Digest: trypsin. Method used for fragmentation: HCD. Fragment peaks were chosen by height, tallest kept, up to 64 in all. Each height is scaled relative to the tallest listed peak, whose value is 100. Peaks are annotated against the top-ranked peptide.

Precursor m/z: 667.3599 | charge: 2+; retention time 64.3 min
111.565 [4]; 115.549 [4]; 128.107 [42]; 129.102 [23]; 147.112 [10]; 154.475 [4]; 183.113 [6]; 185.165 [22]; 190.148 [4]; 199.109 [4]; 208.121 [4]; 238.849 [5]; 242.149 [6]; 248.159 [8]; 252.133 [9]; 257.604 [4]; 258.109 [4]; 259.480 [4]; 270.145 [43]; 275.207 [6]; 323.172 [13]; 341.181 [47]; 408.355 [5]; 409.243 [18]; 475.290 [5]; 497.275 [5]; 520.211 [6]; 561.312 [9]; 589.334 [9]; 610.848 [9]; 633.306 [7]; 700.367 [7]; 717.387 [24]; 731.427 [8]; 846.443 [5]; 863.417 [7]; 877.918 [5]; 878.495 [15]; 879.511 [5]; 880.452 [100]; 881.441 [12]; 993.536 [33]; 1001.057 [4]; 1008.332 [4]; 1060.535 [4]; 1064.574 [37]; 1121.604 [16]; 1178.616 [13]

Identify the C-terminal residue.
Lysine, K.

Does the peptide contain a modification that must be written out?
Yes, report acetylation on the N-terminus.

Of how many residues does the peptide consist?
Residues: 11.

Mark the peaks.
y1 at 147.112; y2 at 248.159; y4 at 475.290; y5 at 589.334; y6 at 717.387; y7 at 880.452; y8 at 993.536; y8(2+) at 497.275; y9 at 1064.574; y10 at 1178.616; b2 at 270.145; b3 at 341.181; y1-18 at 129.102; y6-17 at 700.367; y7-17 at 863.417; b2-18 at 252.133; b3-18 at 323.172; a1 at 128.107; a2 at 242.149; internal YQNN at 520.211

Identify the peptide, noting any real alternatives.
(ac)-LNAIYQNNLTK (99%)